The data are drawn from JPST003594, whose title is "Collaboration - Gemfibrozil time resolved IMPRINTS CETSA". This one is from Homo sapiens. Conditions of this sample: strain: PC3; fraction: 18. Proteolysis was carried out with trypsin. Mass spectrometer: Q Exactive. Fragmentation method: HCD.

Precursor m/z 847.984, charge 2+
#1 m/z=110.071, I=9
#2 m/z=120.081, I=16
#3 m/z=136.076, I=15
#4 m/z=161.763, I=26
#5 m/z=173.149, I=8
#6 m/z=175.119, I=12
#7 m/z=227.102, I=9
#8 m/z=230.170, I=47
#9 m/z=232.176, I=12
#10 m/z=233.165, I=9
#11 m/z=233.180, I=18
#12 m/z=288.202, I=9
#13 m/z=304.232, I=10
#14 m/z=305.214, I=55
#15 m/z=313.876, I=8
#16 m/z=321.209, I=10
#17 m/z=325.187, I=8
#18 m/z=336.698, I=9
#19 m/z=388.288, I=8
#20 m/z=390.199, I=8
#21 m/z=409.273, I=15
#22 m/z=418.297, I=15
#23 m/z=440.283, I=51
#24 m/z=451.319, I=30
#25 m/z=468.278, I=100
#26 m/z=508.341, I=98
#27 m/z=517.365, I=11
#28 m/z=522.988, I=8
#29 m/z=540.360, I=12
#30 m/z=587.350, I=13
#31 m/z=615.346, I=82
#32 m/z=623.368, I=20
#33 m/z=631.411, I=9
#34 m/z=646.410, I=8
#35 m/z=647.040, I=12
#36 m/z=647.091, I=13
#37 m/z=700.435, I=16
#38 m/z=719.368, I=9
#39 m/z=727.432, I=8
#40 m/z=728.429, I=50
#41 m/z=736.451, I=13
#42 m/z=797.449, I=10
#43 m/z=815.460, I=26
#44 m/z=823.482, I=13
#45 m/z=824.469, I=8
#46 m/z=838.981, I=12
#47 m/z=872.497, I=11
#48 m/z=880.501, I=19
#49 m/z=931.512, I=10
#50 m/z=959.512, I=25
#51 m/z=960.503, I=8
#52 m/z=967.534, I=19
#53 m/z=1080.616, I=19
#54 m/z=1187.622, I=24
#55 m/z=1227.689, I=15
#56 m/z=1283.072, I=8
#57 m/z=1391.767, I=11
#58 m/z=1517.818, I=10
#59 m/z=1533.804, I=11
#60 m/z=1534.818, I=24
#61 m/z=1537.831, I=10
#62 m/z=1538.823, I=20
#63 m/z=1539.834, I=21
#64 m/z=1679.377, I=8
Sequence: (tmtpro)-YFLSGSLDGK(tmtpro) (very strong)
Modified residues: a TMTpro tag on the N-terminus and a TMTpro tag on K10
Formula: C66[13C]14H125N13[15N]4O22
Calculated monoisotopic mass: 1693.9536 Da
Intensity explained: 60%
Bond coverage: 9 of 9
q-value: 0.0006
Protein match: WD repeat-containing protein 44 (WDR44, Q5JSH3)
Order not shown by the fragments: none
What each peak is:
120.081	immonium F
136.076	immonium Y
305.214	cleaved tag
440.283	a1
451.319	y1
468.278	b1
508.341	y2
587.350	a2
615.346	b2
623.368	y3
700.435	a3
728.429	b3
736.451	y4
797.449	b4-H2O
815.460	b4
823.482	y5
838.981	parent-H2O++
880.501	y6
959.512	b6
967.534	y7
1080.616	y8
1187.622	b8
1227.689	y9